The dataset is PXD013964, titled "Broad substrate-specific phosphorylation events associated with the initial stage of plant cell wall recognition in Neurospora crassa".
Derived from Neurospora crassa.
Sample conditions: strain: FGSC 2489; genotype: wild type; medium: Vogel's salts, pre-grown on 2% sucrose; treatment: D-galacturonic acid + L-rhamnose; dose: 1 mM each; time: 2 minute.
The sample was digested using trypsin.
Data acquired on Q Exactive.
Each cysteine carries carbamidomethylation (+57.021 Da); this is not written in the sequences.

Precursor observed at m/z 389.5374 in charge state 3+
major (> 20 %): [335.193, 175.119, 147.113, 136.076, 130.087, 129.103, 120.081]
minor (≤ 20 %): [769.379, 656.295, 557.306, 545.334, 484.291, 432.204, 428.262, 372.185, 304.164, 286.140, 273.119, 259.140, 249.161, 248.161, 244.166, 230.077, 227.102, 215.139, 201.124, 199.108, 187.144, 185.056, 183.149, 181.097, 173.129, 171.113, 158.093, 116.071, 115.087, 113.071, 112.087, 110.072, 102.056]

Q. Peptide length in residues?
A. Residues: 10.

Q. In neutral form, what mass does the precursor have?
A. 1165.590 Da, where the mass equals 3 times (m/z − 1.00728).

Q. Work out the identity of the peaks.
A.
| m/z | ion |
|---|---|
| 147.11 | y1 +K |
| 248.16 | y2 +T |
| 335.19 | y3 +S |
| 545.33 | y5 +PI |
| 230.08 | b2 +DN |
| 129.10 | y1-H2O |
| 130.09 | y1-NH3 |
| 116.07 | y2-NH3++ |
| 136.08 | imm(Y) |

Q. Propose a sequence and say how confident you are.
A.
1) DNYKTPISTK (probable, 90%)

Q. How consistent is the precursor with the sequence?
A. m/z (calc) = 389.5399; error = -6.4 ppm.